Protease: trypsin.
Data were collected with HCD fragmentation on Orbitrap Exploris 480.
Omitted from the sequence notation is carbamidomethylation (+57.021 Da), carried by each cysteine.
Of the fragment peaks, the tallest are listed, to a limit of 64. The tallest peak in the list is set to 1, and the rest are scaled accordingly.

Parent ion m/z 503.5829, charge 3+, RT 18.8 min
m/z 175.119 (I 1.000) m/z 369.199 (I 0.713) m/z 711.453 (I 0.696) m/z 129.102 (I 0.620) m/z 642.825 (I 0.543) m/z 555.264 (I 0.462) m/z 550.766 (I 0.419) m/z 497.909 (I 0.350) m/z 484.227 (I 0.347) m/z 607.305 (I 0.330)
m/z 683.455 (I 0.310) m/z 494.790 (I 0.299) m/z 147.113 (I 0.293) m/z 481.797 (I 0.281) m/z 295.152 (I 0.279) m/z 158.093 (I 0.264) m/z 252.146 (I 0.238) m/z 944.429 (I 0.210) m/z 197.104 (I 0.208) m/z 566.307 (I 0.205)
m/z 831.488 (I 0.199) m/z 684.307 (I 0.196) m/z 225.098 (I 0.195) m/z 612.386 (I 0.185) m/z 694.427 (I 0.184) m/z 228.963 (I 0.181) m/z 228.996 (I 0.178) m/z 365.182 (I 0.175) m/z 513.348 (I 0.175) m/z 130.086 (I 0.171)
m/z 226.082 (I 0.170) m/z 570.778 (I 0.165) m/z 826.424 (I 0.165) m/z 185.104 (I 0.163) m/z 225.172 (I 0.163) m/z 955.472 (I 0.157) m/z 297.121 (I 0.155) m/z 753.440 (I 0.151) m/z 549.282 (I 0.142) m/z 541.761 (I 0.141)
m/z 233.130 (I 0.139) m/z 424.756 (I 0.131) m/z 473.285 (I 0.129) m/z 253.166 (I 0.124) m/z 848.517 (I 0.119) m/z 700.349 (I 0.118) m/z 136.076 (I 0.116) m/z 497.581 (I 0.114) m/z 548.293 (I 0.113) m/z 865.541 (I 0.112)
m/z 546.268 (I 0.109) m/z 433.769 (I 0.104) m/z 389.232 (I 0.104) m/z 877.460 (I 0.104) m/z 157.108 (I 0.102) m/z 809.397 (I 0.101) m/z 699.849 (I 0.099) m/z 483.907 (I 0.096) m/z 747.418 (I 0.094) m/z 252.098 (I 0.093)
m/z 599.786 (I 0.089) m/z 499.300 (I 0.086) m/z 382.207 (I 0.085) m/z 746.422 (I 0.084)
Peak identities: no ion series assigned
Match: no peptide assigned
Measured neutral mass: 1507.727 Da